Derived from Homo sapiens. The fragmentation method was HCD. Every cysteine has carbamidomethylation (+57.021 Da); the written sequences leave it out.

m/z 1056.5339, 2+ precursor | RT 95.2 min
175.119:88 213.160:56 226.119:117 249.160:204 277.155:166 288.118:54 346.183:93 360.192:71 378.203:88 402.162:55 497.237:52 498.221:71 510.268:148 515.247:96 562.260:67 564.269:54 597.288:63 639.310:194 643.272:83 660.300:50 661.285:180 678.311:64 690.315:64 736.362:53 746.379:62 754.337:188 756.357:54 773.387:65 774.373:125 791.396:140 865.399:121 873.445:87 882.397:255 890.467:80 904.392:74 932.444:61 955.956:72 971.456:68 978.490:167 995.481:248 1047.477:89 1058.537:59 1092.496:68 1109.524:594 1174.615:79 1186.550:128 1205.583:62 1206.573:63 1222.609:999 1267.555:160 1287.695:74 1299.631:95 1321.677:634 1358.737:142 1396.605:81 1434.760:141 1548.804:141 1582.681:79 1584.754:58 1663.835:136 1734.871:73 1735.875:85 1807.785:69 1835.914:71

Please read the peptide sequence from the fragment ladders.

For precursor m/z 1056.5339 and charge 2+: neutral mass 2111.053 Da.

y fragments, read from the C-terminus, starting with one water and one proton (19.018):
y1 175.119: +156.101 = R
y(n) 510.268: +335.149 = residues not identified by this step
y(n) 639.310: +129.042 = E
y(n) 754.337: +115.027 = D
y(n) 882.397: +128.060 = Q
y(n) 995.481: +113.084 = L/I
y(n) 1109.524: +114.043 = N
y(n) 1222.609: +113.085 = L/I
y(n) 1321.677: +99.068 = V
y(n) 1434.760: +113.083 = L/I
y(n) 1548.804: +114.044 = N
y(n) 1663.835: +115.031 = D
y(n) 1734.871: +71.036 = A
y(n) 1835.914: +101.043 = T
MH+ exceeds the last y ion by 276.15, corresponding to a gap that may be L/I + Y (this step gives no order)

b series, read from the N-terminus, starting from a proton (1.007):
b2 277.155: +276.148 = a gap that may be L/I + Y (this step gives no order)
b3 378.203: +101.048 = T
b(n) 564.269: +186.066 = a gap that may be W, or A + D, or E + G (this step gives no order)
b(n) 678.311: +114.042 = N
b(n) 791.396: +113.085 = L/I
b(n) 890.467: +99.071 = V
b(n) 1358.737: +468.270 = residues not identified by this step

What the steps support is (276.148 Da)TADNLVLNLQDE(335.149 Da)R; they leave the rest open. L stands for leucine or isoleucine, which have the same mass.

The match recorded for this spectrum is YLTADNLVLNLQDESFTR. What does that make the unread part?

The gap of 276.148 is YL, calculated 276.147.
The gap of 335.149 is SFT, calculated 335.148.
The peptide's calculated mass is 2111.053 Da.

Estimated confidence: 99%
Interpreted peaks: 175.119 y1 | 213.160 internal LV | 249.160 a2 | 277.155 b2 | 288.118 internal TAD | 360.192 b3-H2O | 378.203 b3 | 402.162 internal TADN | 510.268 y4 | 564.269 b5 | 639.310 y5 | 660.300 b6-H2O | 661.285 b6-NH3 | 678.311 b6 | 754.337 y6 | 773.387 b7-H2O | 774.373 b7-NH3 | 791.396 b7 | 873.445 b8-NH3 | 882.397 y7 | 890.467 b8 | 995.481 y8 | 1092.496 y9-NH3 | 1109.524 y9 | 1205.583 y10-NH3 | 1222.609 y10 | 1321.677 y11 | 1358.737 b12 | 1434.760 y12 | 1548.804 y13 | 1663.835 y14 | 1734.871 y15 | 1735.875 y15 isotope | 1835.914 y16
Likely interfering peptide: ELDALGHELPVLAPQWEGYDELQTDGNR (3+), giving 346.183 y3 | 562.260 y5 | 690.315 y6 | 736.362 b7 | 932.444 y8 | 978.490 b9 | 1047.477 y9 | 1174.615 b11 | 1267.555 y11 | 1287.695 b12 | 1396.605 y12 | 1582.681 y13 | 1807.785 y15